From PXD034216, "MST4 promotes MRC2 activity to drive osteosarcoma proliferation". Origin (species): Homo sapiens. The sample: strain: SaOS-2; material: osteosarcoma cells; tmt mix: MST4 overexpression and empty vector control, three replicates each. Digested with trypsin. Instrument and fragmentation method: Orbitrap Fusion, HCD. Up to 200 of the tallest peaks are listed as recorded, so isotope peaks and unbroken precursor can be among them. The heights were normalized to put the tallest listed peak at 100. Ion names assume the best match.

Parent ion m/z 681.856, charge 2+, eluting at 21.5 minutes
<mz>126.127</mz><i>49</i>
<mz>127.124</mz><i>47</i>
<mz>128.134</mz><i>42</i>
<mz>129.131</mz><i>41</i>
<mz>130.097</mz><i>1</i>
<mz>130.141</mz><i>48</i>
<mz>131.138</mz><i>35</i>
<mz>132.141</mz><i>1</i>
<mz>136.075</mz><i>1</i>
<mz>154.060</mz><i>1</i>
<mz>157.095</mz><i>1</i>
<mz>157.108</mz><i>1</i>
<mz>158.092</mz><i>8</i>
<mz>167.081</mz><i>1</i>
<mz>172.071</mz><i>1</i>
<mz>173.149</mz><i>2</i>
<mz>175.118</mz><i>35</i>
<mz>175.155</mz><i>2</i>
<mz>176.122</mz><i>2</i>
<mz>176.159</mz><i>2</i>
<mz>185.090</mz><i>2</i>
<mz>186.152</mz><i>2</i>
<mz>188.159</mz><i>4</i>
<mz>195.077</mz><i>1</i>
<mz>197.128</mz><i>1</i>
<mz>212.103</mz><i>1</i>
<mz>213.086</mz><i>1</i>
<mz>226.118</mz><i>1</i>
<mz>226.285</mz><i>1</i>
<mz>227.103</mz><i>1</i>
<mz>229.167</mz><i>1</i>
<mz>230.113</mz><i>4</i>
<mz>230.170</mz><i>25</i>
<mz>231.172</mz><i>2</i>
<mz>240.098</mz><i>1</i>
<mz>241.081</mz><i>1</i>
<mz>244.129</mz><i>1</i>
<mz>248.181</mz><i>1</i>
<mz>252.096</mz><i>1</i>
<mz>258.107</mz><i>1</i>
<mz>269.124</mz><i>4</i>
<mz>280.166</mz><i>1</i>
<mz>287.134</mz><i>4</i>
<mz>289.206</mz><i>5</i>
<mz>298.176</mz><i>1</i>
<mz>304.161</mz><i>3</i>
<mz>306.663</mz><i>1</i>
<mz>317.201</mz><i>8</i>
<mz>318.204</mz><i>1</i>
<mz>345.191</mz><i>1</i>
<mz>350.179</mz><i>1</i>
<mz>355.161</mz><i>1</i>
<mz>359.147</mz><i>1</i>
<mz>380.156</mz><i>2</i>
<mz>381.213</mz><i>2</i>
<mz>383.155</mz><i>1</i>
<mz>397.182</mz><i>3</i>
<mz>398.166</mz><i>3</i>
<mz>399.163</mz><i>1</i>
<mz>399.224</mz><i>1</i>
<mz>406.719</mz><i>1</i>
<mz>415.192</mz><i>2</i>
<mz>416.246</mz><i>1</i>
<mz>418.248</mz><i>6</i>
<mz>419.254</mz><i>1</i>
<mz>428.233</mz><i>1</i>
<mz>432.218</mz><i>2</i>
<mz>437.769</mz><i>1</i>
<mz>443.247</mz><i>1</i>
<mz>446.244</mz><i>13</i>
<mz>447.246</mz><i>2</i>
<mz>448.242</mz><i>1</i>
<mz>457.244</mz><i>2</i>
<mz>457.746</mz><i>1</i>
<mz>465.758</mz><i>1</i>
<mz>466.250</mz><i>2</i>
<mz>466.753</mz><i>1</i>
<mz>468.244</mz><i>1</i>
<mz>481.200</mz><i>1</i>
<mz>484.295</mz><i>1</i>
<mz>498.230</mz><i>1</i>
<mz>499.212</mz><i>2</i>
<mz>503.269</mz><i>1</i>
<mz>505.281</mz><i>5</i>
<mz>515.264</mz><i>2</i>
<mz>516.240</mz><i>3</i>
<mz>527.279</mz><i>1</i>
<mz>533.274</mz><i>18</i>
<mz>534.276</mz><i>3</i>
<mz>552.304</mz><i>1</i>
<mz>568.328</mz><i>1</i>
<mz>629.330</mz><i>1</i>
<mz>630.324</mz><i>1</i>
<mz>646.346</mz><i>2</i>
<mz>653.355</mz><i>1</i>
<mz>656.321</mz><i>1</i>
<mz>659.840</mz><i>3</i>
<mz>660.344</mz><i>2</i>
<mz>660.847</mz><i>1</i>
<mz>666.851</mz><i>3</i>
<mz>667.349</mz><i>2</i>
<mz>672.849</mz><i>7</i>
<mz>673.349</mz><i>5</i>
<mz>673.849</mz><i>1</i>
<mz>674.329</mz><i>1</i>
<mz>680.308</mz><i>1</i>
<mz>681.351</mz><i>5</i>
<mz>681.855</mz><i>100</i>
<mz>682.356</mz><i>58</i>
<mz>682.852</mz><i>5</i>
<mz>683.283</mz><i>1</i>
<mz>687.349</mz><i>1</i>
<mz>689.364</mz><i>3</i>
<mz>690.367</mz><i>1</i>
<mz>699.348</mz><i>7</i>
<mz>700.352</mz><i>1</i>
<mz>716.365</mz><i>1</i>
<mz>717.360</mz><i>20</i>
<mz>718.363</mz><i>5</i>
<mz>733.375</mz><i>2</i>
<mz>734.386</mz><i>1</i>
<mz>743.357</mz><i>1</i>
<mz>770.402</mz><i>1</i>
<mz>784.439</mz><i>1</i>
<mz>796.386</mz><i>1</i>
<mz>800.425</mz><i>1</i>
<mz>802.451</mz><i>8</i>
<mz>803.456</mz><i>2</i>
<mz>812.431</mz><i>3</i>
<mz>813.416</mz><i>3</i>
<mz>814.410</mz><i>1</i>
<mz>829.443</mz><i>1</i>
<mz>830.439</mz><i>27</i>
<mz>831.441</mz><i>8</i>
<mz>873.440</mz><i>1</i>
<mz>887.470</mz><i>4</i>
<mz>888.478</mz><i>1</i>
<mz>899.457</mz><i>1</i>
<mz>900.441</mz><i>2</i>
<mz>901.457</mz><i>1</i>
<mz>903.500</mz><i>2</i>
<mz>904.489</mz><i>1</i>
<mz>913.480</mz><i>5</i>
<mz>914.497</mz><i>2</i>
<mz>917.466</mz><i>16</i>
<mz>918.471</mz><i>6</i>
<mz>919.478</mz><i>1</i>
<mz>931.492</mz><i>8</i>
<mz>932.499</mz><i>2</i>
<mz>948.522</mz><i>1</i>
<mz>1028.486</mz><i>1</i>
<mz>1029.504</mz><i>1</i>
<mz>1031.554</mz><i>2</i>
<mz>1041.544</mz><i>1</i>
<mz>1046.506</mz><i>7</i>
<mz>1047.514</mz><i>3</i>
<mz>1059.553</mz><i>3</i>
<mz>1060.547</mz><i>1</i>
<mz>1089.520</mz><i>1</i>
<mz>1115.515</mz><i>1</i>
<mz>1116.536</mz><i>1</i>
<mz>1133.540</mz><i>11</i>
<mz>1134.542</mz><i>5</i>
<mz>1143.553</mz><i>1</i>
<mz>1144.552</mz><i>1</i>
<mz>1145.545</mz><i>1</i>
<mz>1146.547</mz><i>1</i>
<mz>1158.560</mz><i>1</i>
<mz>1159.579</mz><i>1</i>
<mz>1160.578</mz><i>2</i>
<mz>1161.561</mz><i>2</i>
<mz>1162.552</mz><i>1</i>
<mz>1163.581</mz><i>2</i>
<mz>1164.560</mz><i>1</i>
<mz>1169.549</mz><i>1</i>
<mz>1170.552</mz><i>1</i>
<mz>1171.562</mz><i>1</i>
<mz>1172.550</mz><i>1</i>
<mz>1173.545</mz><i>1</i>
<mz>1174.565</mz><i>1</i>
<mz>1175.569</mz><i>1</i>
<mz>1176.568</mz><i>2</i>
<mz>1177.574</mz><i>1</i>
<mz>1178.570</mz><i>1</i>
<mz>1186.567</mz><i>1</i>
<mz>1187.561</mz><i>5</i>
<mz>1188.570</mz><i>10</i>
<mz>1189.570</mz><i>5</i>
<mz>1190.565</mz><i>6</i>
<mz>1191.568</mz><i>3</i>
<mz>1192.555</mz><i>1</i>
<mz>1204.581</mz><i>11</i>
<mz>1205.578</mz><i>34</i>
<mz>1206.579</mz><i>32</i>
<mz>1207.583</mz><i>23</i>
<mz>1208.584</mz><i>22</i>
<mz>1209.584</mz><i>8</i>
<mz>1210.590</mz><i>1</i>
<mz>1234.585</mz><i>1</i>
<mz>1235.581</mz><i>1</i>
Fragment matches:
- tag reporter, 126.13
- tag reporter, 127.12
- tag reporter, 128.13
- tag reporter, 129.13
- tag reporter, 130.14
- tag reporter, 131.14
- tag reporter isotope, 132.14
- int SP-CO, 157.10
- y1-H2O, 157.11
- y1-NH3, 158.09
- int SP-H2O, 167.08
- y1, 175.12
- y1 isotope, 176.12
- int SP, 185.09
- int TQ-H2O, 212.10
- int TQ, 230.11
- cleaved tag, 230.17
- cleaved tag isotope, 231.17
- int QE-H2O, 240.10
- int QE, 258.11
- int PSL-H2O, 280.17
- y2-NH3, 287.13
- a1, 289.21
- int PSL, 298.18
- y2, 304.16
- b1, 317.20
- b1 isotope, 318.20
- int PSLT, 399.22
- y7-H2O++, 406.72
- y3-NH3, 415.19
- a2, 418.25
- a2 isotope, 419.25
- b2-H2O, 428.23
- y3, 432.22
- b2, 446.24
- b2 isotope, 447.25
- a3, 505.28
- b3-H2O, 515.26
- y4-NH3, 516.24
- int PSLTQ, 527.28
- b3, 533.27
- b3 isotope, 534.28
- y5-NH3, 629.33
- b4, 630.32
- y5, 646.35
- int PSLTQE, 656.32
- precursor-H2O++, 672.85
- precursor-H2O++ isotope, 673.35
- precursor-H2O++ 2nd isotope, 673.85
- precursor++, 681.86
- precursor++ isotope, 682.36
- precursor++ 2nd isotope, 682.85
- a5, 689.36
- a5 isotope, 690.37
- b5-H2O, 699.35
- b5-H2O isotope, 700.35
- b5, 717.36
- b5 isotope, 718.36
- y6, 733.38
- a6, 802.45
- a6 isotope, 803.46
- b6-H2O, 812.43
- b6, 830.44
- b6 isotope, 831.44
- y8-H2O, 899.46
- y8-NH3, 900.44
- a7, 903.50
- b7-H2O, 913.48
- y8, 917.47
- y8 isotope, 918.47
- y8 2nd isotope, 919.48
- b7, 931.49
- b7 isotope, 932.50
- a8, 1031.55
- b8-H2O, 1041.54
- y9, 1046.51
- y9 isotope, 1047.51
- b8, 1059.55
- b8 isotope, 1060.55
Proposed sequence: (tmt)-SESPSLTQER, probability 0.99
Formula: C53[13C]4H96N15[15N]O22
Monoisotopic mass: 1361.6990 Da
Bonds covered: 9 of 9